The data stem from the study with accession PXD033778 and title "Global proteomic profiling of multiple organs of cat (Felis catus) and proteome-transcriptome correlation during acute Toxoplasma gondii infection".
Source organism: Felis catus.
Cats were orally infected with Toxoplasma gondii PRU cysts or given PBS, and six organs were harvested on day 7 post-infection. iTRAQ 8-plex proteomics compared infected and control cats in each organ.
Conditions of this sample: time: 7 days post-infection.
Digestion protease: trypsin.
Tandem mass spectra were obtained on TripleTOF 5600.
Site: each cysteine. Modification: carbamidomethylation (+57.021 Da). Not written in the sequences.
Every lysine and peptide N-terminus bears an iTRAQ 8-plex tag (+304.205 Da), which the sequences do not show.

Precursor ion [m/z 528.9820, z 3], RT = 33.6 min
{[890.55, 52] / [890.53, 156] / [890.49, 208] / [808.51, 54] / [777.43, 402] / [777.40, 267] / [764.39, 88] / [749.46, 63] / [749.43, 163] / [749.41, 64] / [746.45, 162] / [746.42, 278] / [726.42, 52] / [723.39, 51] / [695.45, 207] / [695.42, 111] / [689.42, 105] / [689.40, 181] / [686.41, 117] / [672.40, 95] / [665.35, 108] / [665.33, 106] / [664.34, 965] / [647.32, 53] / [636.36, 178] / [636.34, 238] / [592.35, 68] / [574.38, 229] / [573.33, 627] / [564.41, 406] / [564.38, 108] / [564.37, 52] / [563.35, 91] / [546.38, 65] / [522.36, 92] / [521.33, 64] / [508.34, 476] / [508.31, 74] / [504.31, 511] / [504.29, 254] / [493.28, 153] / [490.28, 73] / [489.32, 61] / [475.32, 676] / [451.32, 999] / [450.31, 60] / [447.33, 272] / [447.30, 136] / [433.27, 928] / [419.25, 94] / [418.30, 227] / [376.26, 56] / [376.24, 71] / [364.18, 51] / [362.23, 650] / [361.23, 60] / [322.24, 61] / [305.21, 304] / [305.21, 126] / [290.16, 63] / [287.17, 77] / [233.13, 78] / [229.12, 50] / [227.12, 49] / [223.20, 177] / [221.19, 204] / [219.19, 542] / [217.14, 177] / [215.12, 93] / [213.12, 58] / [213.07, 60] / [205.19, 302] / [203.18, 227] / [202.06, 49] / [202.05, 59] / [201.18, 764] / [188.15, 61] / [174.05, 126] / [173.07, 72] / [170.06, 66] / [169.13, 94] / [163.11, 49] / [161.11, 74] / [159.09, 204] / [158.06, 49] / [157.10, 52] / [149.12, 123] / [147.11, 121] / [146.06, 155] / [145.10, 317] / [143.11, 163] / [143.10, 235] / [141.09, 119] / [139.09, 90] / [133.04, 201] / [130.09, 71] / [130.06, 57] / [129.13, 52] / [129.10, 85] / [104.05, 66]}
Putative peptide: QACILMIK, secure
Mods: only the fixed ones | Elemental formula: C56[13C]14H125N17[15N]2O17S2 | Calculated monoisotopic mass: 1583.9353 Da | Share of listed intensity explained: 28% | Protein match: Myosin heavy chain 11 (MYH11, A0ABI7XLU1) | Protein positions: 752-759 | Organism: Felis catus | Measured neutral mass: 1583.924 Da
Peak assignments:
451.32 → y1
564.41 → y2
695.45 → y3
808.51 → y4
433.27 → b1
504.31 → b2
664.34 → b3
777.43 → b4
647.32 → b3-NH3
636.34 → a3
749.43 → a4
104.05 → immonium M
133.04 → immonium C(cam)